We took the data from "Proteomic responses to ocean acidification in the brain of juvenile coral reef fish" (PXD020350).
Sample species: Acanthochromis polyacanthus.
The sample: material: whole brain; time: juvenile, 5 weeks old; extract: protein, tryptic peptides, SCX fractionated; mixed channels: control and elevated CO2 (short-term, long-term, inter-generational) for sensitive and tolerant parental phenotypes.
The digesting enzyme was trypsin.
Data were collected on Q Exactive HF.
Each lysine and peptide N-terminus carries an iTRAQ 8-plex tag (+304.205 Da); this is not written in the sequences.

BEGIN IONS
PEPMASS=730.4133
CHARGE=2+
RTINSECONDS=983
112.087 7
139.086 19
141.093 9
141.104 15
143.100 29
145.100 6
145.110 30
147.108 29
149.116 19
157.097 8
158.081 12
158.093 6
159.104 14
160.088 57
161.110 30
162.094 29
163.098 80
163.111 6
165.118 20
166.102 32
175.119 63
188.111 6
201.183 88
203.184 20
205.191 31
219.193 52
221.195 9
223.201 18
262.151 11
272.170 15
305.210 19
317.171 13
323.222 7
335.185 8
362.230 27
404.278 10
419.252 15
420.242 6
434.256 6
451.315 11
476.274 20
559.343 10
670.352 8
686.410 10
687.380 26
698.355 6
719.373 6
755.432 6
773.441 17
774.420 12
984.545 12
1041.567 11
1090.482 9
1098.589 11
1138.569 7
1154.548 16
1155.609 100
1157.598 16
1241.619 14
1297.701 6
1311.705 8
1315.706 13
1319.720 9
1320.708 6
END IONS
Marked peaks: [(175.12, "y_1 +R"), (262.15, "y_2 +S"), (687.38, "y_6"), (774.42, "y_7 +S"), (984.55, "y_9 +PL"), (1041.57, "y_10 +G"), (1098.59, "y_11 +G"), (362.23, "b_1 +G"), (419.25, "b_2 +G"), (476.27, "b_3 +G"), (686.41, "b_5 +PL"), (773.44, "b_6 +S"), (158.09, "y_1-NH3"), (670.35, "y_6-NH3"), (335.19, "y_6-H2O^2"), (755.43, "b_6-H2O"), (112.09, "imm(R-NH3)"), (305.21, "tag ion")]
Best hit: GGGPLSPSIQSR
Confidence: 50%
Lower-ranked matches: GGGPISPSIQSR (50%)
Precursor neutral mass: 1458.812 Da